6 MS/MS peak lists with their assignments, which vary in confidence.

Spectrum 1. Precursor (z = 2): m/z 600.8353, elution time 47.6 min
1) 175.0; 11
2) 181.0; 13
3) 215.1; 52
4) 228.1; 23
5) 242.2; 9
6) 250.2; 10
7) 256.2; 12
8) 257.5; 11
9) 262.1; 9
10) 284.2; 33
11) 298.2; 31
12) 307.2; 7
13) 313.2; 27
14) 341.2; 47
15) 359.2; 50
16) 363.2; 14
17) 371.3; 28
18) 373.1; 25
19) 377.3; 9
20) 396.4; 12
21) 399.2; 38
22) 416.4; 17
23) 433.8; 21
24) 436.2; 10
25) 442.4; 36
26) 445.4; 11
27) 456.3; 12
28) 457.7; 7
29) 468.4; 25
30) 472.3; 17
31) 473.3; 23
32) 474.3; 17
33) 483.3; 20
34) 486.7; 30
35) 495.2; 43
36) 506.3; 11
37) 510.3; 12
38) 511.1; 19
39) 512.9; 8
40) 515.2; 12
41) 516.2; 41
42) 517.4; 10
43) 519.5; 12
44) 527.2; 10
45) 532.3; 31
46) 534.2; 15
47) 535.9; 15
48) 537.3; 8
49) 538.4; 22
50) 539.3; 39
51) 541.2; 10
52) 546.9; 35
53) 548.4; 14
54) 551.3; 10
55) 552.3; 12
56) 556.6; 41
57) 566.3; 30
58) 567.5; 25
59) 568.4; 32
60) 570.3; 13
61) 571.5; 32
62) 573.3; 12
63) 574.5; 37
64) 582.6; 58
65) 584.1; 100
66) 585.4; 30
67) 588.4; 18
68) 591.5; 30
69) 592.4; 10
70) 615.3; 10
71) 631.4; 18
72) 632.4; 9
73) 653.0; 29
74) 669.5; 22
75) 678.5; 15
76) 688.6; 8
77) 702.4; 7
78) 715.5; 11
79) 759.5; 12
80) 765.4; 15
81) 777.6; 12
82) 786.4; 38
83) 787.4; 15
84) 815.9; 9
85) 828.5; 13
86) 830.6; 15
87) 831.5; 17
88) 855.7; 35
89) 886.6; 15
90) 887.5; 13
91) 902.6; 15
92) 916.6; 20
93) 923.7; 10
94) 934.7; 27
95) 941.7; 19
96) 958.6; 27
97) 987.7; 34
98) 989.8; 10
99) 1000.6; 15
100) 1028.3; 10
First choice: VDVGAQVSGQLK
How sure: 85%
Also possible: another sequence or form, 15%
Error: +4.2 ppm
Labelled peaks: 215.1 b(2), 242.2 y(2)-H2O, 307.2 y(6)-H2O^2, 442.4 b(5), 445.4 y(4), 532.3 y(5), 552.3 b(6)-H2O, 570.3 b(6), 631.4 y(6), 632.4 y(6)+i, 669.5 b(7), 759.5 y(7), 830.6 y(8)

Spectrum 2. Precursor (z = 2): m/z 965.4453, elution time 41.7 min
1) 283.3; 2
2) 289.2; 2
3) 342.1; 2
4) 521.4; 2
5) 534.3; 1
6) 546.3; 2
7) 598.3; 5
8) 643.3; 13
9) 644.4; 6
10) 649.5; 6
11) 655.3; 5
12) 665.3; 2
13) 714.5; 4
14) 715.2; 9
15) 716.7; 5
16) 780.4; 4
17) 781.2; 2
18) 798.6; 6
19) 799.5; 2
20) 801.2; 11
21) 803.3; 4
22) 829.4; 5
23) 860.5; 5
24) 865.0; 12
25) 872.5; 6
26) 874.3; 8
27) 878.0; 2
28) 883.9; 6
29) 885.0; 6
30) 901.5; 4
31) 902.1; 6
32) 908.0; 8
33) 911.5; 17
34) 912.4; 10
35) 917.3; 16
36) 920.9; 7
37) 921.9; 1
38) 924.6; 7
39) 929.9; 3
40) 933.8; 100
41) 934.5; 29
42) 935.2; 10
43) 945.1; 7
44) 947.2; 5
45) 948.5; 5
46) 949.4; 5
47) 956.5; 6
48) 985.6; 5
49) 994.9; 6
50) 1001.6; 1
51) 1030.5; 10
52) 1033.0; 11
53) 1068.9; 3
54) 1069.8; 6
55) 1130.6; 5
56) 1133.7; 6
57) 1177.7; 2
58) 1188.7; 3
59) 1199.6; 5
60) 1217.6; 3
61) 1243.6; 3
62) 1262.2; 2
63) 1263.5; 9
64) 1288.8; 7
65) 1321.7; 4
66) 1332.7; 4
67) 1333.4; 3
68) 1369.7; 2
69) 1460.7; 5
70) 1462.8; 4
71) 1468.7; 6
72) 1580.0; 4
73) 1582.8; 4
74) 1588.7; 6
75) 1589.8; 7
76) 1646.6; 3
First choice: M[Oxidation]HGGAQAEM[Oxidation]IASAPEEIR
How sure: 90%
Also possible: none found
Error: +2.1 ppm
Labelled peaks: 342.1 b(3), 546.3 y(4), 598.3 b(6), 643.3 y(5), 644.4 y(5)+i, 714.5 y(6), 780.4 b(8)-H2O, 801.2 y(7), 872.5 y(8), 917.3 a(9), 956.5 precursor-H2O^2, 985.6 y(9), 1030.5 a(10), 1243.6 y(11)-H2O, 1332.7 y(12), 1460.7 y(13), 1588.7 y(15), 1589.8 y(15)+i

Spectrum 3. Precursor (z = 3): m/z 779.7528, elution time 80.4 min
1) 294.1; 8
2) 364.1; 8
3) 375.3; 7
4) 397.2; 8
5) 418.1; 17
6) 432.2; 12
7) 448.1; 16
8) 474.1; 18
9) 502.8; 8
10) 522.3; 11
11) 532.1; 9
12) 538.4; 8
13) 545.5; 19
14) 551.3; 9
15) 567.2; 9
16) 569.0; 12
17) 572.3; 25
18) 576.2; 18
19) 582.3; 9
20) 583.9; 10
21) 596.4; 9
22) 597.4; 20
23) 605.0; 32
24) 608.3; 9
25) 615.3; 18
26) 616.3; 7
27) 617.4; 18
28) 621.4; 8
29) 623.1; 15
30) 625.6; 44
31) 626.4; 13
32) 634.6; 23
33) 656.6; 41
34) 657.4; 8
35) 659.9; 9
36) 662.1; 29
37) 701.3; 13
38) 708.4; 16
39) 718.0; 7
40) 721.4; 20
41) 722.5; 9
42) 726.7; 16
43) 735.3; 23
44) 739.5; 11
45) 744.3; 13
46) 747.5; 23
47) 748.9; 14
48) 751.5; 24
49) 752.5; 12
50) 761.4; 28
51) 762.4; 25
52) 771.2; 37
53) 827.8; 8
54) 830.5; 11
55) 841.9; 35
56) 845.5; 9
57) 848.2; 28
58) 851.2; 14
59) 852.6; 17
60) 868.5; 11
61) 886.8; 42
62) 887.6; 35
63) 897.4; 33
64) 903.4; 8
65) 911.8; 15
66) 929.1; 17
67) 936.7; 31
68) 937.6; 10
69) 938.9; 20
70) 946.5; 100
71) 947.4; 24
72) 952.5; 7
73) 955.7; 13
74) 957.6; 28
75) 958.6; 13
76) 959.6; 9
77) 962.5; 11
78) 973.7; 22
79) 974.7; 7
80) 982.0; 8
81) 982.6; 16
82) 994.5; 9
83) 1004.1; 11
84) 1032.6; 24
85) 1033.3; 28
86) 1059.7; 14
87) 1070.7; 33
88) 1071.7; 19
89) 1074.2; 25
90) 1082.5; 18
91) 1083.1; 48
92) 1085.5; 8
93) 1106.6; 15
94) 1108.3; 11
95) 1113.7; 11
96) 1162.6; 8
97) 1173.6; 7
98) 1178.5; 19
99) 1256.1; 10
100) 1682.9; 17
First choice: AQSHAILTSSATVLADDPALTVR
How sure: 90%
Also possible: none found
Error: +1.3 ppm
Labelled peaks: 375.3 y(3), 608.3 b(6), 625.6 b(13)-H2O^2, 634.6 b(13)^2, 656.6 y(6), 721.4 b(7), 722.5 b(7)+i, 726.7 b(15)^2, 841.9 b(17)^2, 886.8 y(8), 957.6 y(9), 958.6 y(9)+i, 1032.6 b(21)^2, 1070.7 y(10), 1071.7 y(10)+i, 1082.5 b(22)^2

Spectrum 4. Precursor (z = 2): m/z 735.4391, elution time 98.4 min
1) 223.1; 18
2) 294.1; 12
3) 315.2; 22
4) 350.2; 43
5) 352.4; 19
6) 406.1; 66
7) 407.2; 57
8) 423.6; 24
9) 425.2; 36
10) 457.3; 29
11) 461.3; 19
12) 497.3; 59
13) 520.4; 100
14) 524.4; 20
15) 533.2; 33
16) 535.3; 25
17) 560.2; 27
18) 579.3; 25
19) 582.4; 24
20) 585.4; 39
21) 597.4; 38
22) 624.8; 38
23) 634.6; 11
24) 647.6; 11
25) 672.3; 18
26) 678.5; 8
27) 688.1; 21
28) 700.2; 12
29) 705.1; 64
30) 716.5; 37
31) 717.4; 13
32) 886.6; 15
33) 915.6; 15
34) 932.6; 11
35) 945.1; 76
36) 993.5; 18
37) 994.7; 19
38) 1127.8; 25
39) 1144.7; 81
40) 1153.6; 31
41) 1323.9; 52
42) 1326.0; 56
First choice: LVLLVQAVNPEFK
How sure: 60%
Also possible: another sequence or form, 40%
Labelled peaks: 294.1 y(2), 423.6 y(3), 520.4 y(4), 634.6 y(5), 678.5 y(12)^2, 915.6 y(8)-NH3, 932.6 y(8), 1127.8 y(10)-NH3, 1144.7 y(10), 1323.9 b(12)

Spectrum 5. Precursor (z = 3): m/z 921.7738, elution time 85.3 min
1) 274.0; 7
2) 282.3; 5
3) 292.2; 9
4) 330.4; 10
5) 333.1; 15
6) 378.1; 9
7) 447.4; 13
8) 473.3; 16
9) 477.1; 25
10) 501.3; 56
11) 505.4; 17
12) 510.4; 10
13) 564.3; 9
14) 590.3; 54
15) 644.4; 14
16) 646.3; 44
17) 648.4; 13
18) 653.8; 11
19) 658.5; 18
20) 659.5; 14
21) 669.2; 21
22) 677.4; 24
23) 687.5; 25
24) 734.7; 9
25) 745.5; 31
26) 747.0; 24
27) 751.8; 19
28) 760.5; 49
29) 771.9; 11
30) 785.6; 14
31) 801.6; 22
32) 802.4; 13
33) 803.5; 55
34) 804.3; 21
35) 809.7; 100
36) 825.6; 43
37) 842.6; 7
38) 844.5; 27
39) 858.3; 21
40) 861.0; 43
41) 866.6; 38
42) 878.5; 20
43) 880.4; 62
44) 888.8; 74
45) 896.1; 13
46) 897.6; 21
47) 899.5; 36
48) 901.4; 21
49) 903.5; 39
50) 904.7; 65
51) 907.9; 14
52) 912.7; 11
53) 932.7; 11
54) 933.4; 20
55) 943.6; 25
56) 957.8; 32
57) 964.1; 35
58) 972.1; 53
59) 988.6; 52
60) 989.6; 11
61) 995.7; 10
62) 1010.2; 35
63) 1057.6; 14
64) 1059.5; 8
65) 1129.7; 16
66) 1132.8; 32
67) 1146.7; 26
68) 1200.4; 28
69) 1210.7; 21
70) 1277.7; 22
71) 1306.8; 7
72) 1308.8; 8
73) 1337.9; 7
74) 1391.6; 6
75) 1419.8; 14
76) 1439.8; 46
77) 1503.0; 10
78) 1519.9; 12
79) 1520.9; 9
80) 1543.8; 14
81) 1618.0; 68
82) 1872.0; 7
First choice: MEERLAADTEENIDNQLLTEVSSR
How sure: 30%
Also possible: another sequence or form, 70%
Labelled peaks: 274.0 b(4)^2, 330.4 b(5)^2, 751.8 b(13)^2, 801.6 b(7), 802.4 b(7)+i, 809.7 y(14)^2 or b(14)^2, 866.6 b(15)^2, 878.5 y(23)^3, 899.5 b(8)-NH3, 904.7 y(8), 1129.7 b(10)-NH3 or y(10)-NH3, 1146.7 y(10) or b(10), 1503.0 b(13), 1618.0 y(14)

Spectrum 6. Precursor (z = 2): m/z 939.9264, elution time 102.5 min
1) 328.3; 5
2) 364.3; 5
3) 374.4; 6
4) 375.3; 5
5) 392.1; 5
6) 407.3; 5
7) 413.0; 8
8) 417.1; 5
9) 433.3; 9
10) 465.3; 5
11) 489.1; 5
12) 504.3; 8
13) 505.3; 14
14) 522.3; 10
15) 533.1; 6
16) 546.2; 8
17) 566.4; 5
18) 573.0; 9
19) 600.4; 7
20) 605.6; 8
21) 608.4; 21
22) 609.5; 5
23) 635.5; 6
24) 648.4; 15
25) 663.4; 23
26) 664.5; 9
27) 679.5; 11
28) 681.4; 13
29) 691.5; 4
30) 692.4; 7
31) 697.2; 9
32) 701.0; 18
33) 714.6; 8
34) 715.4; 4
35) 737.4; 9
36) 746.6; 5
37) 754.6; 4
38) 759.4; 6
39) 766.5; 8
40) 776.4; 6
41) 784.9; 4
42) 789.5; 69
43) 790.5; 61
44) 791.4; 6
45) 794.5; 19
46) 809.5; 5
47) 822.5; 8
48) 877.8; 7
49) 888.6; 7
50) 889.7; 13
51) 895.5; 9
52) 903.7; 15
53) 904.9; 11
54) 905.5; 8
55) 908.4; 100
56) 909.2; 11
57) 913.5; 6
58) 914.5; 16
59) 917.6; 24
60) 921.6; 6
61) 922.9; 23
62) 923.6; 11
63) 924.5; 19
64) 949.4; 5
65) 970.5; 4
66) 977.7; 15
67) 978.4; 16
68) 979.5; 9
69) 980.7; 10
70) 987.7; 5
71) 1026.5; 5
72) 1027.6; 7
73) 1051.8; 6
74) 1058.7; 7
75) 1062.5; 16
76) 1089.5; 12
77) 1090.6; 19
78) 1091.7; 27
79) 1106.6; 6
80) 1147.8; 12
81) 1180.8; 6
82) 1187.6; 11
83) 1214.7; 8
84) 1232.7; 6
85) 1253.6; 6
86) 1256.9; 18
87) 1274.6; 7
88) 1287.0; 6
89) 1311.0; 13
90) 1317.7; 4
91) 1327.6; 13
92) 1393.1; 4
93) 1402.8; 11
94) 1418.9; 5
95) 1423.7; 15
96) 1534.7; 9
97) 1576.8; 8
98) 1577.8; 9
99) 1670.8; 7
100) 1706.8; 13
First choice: no reliable match

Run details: Proteolytic enzyme: trypsin. The fragmentation method was CID. Fragment masses are of low resolution, good to about 0.5 m/z.